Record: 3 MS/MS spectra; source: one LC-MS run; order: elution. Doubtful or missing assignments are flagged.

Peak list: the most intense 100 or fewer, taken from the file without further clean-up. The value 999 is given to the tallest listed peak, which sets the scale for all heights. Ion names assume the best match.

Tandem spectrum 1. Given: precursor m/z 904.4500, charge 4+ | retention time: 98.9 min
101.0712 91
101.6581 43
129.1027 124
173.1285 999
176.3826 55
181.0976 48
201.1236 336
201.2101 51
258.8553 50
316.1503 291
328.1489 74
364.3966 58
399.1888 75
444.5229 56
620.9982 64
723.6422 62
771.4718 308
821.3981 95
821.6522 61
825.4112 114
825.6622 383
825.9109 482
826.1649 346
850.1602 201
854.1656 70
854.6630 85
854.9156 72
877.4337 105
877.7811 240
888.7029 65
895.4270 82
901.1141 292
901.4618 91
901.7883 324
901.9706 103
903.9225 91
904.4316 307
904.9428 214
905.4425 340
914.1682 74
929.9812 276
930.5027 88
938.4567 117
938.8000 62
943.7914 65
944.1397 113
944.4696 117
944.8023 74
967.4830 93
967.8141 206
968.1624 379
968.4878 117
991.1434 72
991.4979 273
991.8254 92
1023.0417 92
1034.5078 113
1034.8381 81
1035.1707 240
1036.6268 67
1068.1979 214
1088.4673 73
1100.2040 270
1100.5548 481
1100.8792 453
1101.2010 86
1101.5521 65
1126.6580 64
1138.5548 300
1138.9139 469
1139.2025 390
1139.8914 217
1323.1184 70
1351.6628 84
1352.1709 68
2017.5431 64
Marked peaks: 101.0712 [imm. Q], 173.1285 [a2], 201.1236 [b2], 316.1503 [b3], 328.1489 [int(PTE)], 771.4718 [y7], 825.4112 [y32++++], 825.6622 [y32++++ M+1], 825.9109 [y32++++ M+2], 826.1649 [y32++++ M+3], 854.1656 [y33++++], 877.4337 [y25+++], 895.4270 [b9-H2O], 901.1141 [y26+++], 901.4618 [y16++], 901.9706 [y16++ M+1], 929.9812 [y17++], 943.7914 [y27+++], 967.4830 [y28+++], 967.8141 [y28+++ M+1], 991.1434 [y29+++], 1036.6268 [y9], 1100.2040 [y32+++], 1138.5548 [y33+++]
Candidates: {"TVDPTEAAQAGGLDEDGKGPEQNPAEHKPSVIVTR selected as M+1": "75%", "TVDPTEAAQAGGLDEDGKGPEQ(+0.98)NPAEHKPSVIVTR": "5%", "something unlisted": "20%"}

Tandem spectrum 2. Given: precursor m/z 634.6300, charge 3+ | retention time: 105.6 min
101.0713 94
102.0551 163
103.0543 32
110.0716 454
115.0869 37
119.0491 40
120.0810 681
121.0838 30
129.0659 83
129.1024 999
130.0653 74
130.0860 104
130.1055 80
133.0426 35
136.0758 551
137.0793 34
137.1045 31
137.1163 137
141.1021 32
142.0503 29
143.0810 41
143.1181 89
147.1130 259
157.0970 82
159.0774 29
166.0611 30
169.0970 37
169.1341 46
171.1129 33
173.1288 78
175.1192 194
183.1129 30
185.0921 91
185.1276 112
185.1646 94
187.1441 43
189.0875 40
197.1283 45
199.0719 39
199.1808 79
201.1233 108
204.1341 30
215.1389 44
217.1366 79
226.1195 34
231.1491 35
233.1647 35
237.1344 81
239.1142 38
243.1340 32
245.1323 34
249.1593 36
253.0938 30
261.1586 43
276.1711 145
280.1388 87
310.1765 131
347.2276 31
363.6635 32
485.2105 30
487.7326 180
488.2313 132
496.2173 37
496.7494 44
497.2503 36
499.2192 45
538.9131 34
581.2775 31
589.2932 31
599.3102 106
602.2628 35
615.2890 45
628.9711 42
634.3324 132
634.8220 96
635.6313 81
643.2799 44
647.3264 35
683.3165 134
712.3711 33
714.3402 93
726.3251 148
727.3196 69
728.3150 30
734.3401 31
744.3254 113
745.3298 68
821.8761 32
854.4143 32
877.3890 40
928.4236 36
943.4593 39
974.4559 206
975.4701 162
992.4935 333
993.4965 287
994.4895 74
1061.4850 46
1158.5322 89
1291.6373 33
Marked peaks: 110.0716 [imm. H], 115.0869 [a1], 120.0810 [imm. F], 121.0838 [imm. F M+1], 129.1024 [y1-H2O], 130.0860 [y1-NH3], 130.1055 [y1-H2O M+1], 136.0758 [imm. Y], 137.0793 [imm. Y M+1], 143.0810 [b1], 147.1130 [y1], 280.1388 [b2], 347.2276 [y3], 363.6635 [b6-H2O++], 487.7326 [y8++], 488.2313 [y8++ M+1], 496.2173 [b4], 599.3102 [y5], 615.2890 [a5], 643.2799 [b5], 714.3402 [y6], 726.3251 [b6-H2O], 744.3254 [b6], 745.3298 [b6 M+1], 877.3890 [y7], 928.4236 [b8], 974.4559 [y8], 1061.4850 [y9], 1158.5322 [y10]
Candidates: {"(+43.01)-VHTDFTPSPYDHDSLK": "99%"}
Precursor error: +4.7 ppm
Intensity explained: 50%

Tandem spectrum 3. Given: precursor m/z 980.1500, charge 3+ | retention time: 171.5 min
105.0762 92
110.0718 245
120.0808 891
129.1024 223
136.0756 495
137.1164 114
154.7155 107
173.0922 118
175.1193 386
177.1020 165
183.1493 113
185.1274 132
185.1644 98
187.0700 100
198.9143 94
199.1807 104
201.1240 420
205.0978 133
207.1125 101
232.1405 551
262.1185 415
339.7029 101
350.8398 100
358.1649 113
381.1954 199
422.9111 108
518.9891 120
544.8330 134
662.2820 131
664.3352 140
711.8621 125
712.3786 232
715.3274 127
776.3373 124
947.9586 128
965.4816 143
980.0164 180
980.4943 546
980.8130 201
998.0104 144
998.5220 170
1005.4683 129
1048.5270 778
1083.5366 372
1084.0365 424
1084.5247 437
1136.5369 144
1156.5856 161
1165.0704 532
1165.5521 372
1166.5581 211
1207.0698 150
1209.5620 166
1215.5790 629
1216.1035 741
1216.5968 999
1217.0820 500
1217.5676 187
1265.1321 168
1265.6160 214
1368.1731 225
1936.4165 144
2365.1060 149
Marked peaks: 110.0718 [imm. H], 120.0808 [imm. F], 136.0756 [imm. Y], 175.1193 [y1], 177.1020 [a2], 205.0978 [b2], 232.1405 [y2], 262.1185 [b3], 711.8621 [y13++], 947.9586 [y17++], 1083.5366 [y20++], 1084.0365 [y20++ M+1], 1165.0704 [y21++], 1207.0698 [y22-NH3++], 1215.5790 [y22++], 1265.1321 [y23++]
Candidates: {"GFGFVTYATVEEVDAAMNARPHKVDGR selected as M+1": "90%"}
Intensity explained: 36%

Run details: Species sampled: Homo sapiens. Conditions of this sample: material: formalin-fixed paraffin-embedded tumor tissue; clinical group: diffuse large B-cell lymphoma; mixed: patient tumor and super-SILAC cell line standard; extract: tryptic peptides, strong anion exchange fractionation. Enzyme: trypsin. The technique used to fragment the peptides was HCD.